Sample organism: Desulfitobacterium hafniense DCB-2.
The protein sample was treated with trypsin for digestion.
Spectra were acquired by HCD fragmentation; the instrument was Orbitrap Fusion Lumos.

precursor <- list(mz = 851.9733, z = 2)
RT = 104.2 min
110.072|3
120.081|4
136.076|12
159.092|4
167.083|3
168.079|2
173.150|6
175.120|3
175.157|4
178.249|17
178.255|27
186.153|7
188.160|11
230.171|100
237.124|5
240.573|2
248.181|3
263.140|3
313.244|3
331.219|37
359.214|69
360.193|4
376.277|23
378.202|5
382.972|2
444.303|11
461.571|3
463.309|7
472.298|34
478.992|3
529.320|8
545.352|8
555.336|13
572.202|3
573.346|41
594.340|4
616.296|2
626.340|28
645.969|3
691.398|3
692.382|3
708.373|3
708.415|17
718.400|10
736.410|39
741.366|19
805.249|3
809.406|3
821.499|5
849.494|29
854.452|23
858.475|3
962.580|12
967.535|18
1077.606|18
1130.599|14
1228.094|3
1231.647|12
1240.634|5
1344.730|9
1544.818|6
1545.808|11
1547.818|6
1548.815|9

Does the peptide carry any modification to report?
Yes, report a TMT 6/10/11-plex tag on the N-terminus, dioxidation on M8 and a TMT 6/10/11-plex tag on K10.

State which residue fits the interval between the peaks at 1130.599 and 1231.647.
The step is 101.048; threonine (T) has residue mass 101.048 and matches it.

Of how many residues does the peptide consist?
It contains 10 residues.

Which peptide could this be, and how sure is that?
(tmt)-ELTYLLDM(diox)SK(tmt)
Assignment confidence: probable
Next best: n/a

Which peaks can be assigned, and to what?
imm(Y)	136.076
whole tag	230.171
a1	331.219
b1	359.214
internal LTY-H2O	360.193
y1	376.277
internal LTY	378.202
a2	444.303
y2	463.309
b2	472.298
a3	545.352
b3-H2O	555.336
b3	573.346
y3	626.340
a4	708.415
b4-H2O	718.400
b4	736.410
y4	741.366
a5	821.499
b5	849.494
y5	854.452
b6	962.580
y6	967.535
b7	1077.606
y7	1130.599
y8	1231.647
b8	1240.634
y9	1344.730